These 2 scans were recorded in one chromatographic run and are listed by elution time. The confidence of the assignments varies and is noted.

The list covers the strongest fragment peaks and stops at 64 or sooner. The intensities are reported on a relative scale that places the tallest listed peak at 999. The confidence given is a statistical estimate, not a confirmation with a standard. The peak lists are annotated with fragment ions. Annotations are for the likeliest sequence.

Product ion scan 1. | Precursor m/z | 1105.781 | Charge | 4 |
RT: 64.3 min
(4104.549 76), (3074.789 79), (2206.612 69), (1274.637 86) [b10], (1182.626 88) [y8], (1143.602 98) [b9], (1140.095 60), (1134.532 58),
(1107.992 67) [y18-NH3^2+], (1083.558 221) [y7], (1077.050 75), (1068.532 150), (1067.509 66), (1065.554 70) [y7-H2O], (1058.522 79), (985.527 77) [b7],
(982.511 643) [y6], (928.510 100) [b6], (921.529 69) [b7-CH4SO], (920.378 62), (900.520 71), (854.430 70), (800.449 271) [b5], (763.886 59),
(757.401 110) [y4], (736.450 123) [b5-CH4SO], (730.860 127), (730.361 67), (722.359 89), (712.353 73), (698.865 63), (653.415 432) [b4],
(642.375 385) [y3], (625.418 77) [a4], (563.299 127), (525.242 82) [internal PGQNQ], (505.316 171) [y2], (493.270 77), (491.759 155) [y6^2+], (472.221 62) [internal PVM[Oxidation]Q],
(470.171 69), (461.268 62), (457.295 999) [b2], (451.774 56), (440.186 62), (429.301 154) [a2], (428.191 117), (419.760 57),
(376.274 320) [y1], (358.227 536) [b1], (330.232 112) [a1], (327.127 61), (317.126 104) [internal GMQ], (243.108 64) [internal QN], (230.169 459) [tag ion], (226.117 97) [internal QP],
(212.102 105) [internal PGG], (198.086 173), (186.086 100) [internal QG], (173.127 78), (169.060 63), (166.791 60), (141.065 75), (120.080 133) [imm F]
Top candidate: [TMT6plex]-QVPVM[Oxidation]QGTGMQGASIQGGSQPGGFS[Phospho]PGQNQVTPQDHEK[TMT6plex] isolated at M+1
Probability: 55%
Could also be: [TMT6plex]-QVPVM[Oxidation]QGTGMQGAS[Phospho]IQGGSQPGGFSPGQNQVTPQDHEK[TMT6plex] isolated at M+1 10%; [TMT6plex]-QVPVM[Oxidation]QGTGMQGASIQGGS[Phospho]QPGGFSPGQNQVTPQDHEK[TMT6plex] isolated at M+1 10%; [TMT6plex]-QVPVM[Oxidation]QGTGMQGAS[Phospho]IQGGSQPGGFSPGQN[Deamidated]QVTPQDHEK[TMT6plex] 5%
Measured neutral mass: 4419.095 Da (M+1 peak)

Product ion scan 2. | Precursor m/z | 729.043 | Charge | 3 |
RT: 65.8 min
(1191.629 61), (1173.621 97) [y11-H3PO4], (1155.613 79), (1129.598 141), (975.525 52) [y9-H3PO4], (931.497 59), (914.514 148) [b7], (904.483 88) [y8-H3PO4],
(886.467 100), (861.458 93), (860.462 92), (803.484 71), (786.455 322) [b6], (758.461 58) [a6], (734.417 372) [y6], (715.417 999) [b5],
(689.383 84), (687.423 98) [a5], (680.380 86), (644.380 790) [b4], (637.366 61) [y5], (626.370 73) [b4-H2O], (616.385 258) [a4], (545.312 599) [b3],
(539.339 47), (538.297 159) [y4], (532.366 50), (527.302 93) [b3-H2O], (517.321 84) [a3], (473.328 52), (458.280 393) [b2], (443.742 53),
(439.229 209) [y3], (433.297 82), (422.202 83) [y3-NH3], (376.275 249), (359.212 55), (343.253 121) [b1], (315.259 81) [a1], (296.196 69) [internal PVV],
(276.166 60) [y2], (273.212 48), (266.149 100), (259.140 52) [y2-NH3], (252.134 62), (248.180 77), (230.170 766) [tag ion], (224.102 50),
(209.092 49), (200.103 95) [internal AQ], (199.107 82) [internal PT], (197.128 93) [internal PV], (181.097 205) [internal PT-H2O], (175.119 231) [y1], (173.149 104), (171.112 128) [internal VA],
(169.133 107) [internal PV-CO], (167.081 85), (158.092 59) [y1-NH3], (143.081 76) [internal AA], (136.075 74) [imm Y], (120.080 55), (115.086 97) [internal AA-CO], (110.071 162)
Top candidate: [TMT6plex]-IDSVAAQPTATS[Phospho]PVVYTR
Probability: 85%
Could also be: [TMT6plex]-IDSVAAQPTAT[Phospho]SPVVYTR 10%
Positional isomers that this scan does not fully resolve.
Modifications: a TMT 6/10/11-plex tag on the N-terminus and phosphorylation on S12
Explained intensity: 77%
Measured neutral mass: 2184.107 Da

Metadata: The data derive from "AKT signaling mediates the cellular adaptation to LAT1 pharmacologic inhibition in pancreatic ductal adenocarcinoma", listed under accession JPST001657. In terms of species, the sample is from Homo sapiens. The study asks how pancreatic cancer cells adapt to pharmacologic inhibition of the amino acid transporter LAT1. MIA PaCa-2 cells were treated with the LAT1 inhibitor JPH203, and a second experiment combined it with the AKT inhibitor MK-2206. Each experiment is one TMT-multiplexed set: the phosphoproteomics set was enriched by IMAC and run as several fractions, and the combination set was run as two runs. Protein digestion was performed with trypsin. The instrument was Q Exactive.